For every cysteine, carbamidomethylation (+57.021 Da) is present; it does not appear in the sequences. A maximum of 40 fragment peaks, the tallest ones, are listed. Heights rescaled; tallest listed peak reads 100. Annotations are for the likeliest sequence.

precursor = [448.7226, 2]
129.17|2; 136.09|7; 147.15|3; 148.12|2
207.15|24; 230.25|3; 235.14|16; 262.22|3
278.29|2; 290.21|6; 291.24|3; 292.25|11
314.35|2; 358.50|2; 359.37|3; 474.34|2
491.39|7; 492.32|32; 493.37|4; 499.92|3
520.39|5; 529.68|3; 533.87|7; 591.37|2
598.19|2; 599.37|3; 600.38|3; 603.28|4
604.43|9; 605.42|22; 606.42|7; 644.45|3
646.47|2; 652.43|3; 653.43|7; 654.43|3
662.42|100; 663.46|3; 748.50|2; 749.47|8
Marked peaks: 148.12 = y1 | 492.32 = y4 | 605.42 = y5 | 662.42 = y6 | 235.14 = b2 | 292.25 = b3 | 520.39 = b5 | 749.47 = b7 | 359.37 = y3-H2O | 474.34 = y4-H2O | 644.45 = y6-H2O | 603.28 = b6-H2O | 207.15 = a2 | 136.09 = immonium Y | 493.37 = y4 iso1 | 606.42 = y5 iso1 | 663.46 = y6 iso1
Putative peptide: AYGIDTKE
Match confidence: firm
PTMs: none
Elemental formula: C39H61N9O15
Error: +2.2 ppm
Intensity explained: 75%
Species: Bdellovibrio bacteriovorus

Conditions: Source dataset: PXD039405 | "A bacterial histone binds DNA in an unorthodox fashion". Recorded for this sample: organism: Bdellovibrio bacteriovorus; material: cells; extract: sucrose gradient top fraction (soluble cytosolic proteins); method: LTQ Orbitrap Velos, CID, 120 min stepped gradient. Proteins were cut into peptides with trypsin. Fragmentation mode: CID. MS2 resolution: low (0.5 m/z tolerance).